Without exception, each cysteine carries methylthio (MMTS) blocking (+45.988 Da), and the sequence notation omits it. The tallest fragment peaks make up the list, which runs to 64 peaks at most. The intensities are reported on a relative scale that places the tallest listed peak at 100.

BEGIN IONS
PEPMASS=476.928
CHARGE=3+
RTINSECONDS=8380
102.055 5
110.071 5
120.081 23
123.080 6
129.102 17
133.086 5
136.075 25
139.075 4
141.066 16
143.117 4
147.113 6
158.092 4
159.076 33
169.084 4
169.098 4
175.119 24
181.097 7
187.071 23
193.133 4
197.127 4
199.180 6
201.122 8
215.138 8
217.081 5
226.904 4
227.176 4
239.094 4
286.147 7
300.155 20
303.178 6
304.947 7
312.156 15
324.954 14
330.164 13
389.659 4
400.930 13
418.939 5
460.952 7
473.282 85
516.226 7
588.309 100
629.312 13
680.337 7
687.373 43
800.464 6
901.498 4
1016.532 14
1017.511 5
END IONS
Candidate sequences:
* GEIIDTLVDGLQR - 99%
Mods: none
Theoretical neutral mass: 1427.7620 Da
Share of listed intensity explained: 67%
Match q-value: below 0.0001
Source protein: Glutamine--fructose-6-phosphate aminotransferase [isomerizing] (GFA1, P14742)
Measured neutral mass: 1427.762 Da
Order taken from the database: G1-E2, G10-L11
Peak identities:
ion	m/z
imm(E)	102.055
y1-17	158.092
a2	159.076
y1	175.119
b2	187.071
int TL-18	197.127
int II-28	199.180
int TL	215.138
int DT	217.081
int II	227.176
y2-17	286.147
b3	300.155
y2	303.178
int IDT-18	312.156
int IDT	330.164
y4	473.282
y5	588.309
b6	629.312
y6	687.373
y7	800.464
y8	901.498
y9	1016.532

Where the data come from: Organism of origin: Saccharomyces cerevisiae. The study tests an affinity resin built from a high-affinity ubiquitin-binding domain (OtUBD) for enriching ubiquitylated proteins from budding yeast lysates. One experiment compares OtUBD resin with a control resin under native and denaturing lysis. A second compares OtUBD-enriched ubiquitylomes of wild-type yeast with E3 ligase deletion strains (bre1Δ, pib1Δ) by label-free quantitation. Conditions of this sample: material: whole cell lysate, affinity pulldown eluate; medium: YPD; time: mid-exponential phase. The protease here was trypsin. Instrument used: Q Exactive.